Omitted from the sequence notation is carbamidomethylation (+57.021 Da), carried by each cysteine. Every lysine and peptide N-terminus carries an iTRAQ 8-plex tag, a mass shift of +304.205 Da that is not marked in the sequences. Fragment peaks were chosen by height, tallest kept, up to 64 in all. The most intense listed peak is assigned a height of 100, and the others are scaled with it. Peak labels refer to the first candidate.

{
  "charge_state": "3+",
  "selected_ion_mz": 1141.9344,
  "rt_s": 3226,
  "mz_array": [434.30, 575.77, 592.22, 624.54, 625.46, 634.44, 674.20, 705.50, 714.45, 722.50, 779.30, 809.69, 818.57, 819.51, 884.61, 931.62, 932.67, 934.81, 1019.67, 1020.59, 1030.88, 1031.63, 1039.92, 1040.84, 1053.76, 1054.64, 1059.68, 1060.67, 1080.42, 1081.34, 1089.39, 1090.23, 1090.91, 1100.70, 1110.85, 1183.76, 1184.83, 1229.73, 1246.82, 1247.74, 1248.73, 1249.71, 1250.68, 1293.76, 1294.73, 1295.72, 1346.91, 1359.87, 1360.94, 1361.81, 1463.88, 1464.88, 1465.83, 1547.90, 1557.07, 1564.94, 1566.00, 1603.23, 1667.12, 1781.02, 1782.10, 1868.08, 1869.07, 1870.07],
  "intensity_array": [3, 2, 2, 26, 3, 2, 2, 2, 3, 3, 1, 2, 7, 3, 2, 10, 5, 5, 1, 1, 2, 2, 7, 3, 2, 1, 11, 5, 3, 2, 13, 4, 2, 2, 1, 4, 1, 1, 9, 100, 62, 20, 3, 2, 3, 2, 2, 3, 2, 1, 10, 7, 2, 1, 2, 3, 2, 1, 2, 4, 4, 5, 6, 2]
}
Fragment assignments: [(434.30, "b1+"), (624.54, "y9++"), (634.44, "b3+"), (722.50, "y4+"), (809.69, "y5+"), (818.57, "b5+"), (819.51, "b5+ iso1"), (931.62, "b6+"), (932.67, "b6+ iso1"), (934.81, "b15++"), (1053.76, "y7+"), (1054.64, "y7+ iso1"), (1059.68, "b7+"), (1060.67, "b7+ iso1"), (1089.39, "b18++"), (1247.74, "y9+"), (1248.73, "y9+ iso1"), (1293.76, "b9+"), (1294.73, "y22-H2O++"), (1346.91, "y10+"), (1463.88, "b11+"), (1464.88, "b11+ iso1"), (1564.94, "b12+"), (1566.00, "b12+ iso1"), (1781.02, "b14+"), (1782.10, "b14+ iso1"), (1868.08, "b15+"), (1869.07, "b15+ iso1")]
Peptide call: EAEALLQSM[+15.9949]GLTTDSPIVPPPM[+15.9949]SPSSK, 99%
Chemical formula: C134[13C]14H247N35[15N]2O50S2
Precursor error: +1.1 ppm
Bonds covered: 15 of 26
Neutral mass: 3422.781 Da
Residues whose order the peaks leave open: A2-E3, A4-L5, S8-M9, G10-L11, T13-D14, P16-I17, P21-M22, P24-K27

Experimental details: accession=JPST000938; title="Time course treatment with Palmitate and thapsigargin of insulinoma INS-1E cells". The sample under study is from Rattus rattus. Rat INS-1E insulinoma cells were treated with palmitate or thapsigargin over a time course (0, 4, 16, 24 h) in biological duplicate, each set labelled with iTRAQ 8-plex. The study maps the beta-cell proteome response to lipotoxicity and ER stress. Sample details: material: INS-1E insulinoma cells; strain: INS-1E. Proteolytic enzyme: trypsin. These are CID spectra acquired on LTQ Orbitrap Velos. Fragment m/z values are accurate only to about 0.5.